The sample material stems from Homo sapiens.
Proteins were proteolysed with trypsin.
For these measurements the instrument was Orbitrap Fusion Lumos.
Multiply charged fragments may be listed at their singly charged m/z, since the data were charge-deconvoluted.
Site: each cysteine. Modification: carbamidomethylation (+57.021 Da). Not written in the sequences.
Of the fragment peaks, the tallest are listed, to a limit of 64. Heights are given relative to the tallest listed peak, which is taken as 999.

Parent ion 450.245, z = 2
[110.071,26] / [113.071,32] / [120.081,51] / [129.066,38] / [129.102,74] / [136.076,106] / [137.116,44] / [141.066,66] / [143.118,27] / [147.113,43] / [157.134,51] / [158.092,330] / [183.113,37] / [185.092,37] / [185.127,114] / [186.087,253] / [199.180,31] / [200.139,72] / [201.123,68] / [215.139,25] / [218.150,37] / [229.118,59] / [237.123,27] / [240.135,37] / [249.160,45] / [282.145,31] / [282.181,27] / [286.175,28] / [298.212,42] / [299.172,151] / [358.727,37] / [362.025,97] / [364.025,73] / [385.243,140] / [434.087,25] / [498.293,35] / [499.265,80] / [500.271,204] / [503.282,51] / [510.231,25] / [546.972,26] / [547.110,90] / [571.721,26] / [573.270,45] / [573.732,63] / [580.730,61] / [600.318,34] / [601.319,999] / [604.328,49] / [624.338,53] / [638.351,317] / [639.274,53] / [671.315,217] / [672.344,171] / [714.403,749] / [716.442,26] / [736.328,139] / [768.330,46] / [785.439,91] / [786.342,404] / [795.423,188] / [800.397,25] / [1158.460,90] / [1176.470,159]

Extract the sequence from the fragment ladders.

The precursor ion at m/z 450.245 carries charge 2+, so its neutral mass is 898.475 Da.

From a start of water plus a proton (19.018), the y ions read from the C-terminal end:
y1 185.127: +166.109 = R(+10.01)
y2 286.175: +101.048 = T
y3 385.243: +99.068 = V
y4 500.271: +115.028 = D
y5 601.319: +101.048 = T
y6 714.403: +113.084 = L/I
y7 785.439: +71.036 = A
Difference between MH+ and the last y ion: 114.04 = N

b ions read from the N-terminal end; the starting point is a proton (1.007):
b2 186.087: +185.080 = possibly A + N, or G + Q
b3 299.172: +113.085 = L/I

The matching sequence is NAITDVTR(+10.01), which has a calculated mass of 898.475 Da. The mass differences alone cannot distinguish L from I.

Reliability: 99%
Assigned peaks:
158.092  a2
183.113  int. VT-H2O
185.127  y1
186.087  b2
201.123  int. VT
215.139  int. IT
282.145  b3-NH3
286.175  y2
299.172  b3
385.243  y3
500.271  y4
601.319  y5
714.403  y6
785.439  y7